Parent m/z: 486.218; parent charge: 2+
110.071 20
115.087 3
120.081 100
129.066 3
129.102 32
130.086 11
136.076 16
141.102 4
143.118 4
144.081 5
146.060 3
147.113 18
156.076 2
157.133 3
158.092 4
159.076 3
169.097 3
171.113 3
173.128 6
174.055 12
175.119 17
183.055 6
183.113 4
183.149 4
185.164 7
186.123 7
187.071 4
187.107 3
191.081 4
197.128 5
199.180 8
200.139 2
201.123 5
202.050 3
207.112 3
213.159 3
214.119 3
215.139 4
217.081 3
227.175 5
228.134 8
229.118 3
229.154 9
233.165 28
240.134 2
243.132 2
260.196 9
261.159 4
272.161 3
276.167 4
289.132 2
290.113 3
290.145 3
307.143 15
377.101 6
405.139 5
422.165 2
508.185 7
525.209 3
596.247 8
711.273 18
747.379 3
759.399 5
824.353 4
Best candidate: FLDAW(+31.99)C(+57.02)K (confidence 90%)
PTMs: dioxidation on W5 and carbamidomethylation on C6
Monoisotopic mass: 970.4219 Da
Intensity explained: 53%
Measured neutral mass: 970.421 Da
Order not shown by the fragments: none
Assignments:
110.071 20 none
115.087 3 none
120.081 100 imm F
129.066 3 none
129.102 32 y1-H2O
130.086 11 y1-NH3
136.076 16 none
141.102 4 none
143.118 4 none
144.081 5 none
146.060 3 none
147.113 18 y1
156.076 2 none
157.133 3 none
158.092 4 none
159.076 3 internal-DA-CO
169.097 3 none
171.113 3 none
173.128 6 none
174.055 12 none
175.119 17 none
183.055 6 none
183.113 4 none
183.149 4 none
185.164 7 none
186.123 7 none
187.071 4 internal-DA
187.107 3 none
191.081 4 none
197.128 5 none
199.180 8 none
200.139 2 none
201.123 5 internal-LD-CO
202.050 3 none
207.112 3 none
213.159 3 none
214.119 3 none
215.139 4 none
217.081 3 none
227.175 5 none
228.134 8 none
229.118 3 internal-LD
229.154 9 none
233.165 28 a2
240.134 2 none
243.132 2 none
260.196 9 none
261.159 4 b2
272.161 3 none
276.167 4 none
289.132 2 y2-H2O
290.113 3 y2-NH3
290.145 3 none
307.143 15 y2
377.101 6 none
405.139 5 internal-DAW(+31.99)
422.165 2 none
508.185 7 y3-NH3
525.209 3 y3
596.247 8 y4
711.273 18 y5
747.379 3 none
759.399 5 none
824.353 4 y6

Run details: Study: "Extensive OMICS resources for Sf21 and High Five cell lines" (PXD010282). Species in the dataset: Spodoptera frugiperda and Trichoplusia ni. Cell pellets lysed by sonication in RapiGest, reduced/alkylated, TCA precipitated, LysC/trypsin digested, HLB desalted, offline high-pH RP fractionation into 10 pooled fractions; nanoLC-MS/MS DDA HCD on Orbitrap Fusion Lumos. Experimental condition: strain: Sf21; material: cells; extract: tryptic peptides, high pH reversed-phase prefractionated; method: MaxQuant Andromeda peak list, HCD FTMS. Cleaved with trypsin. Fragments with a clear isotope pattern were recalculated as singly charged ions.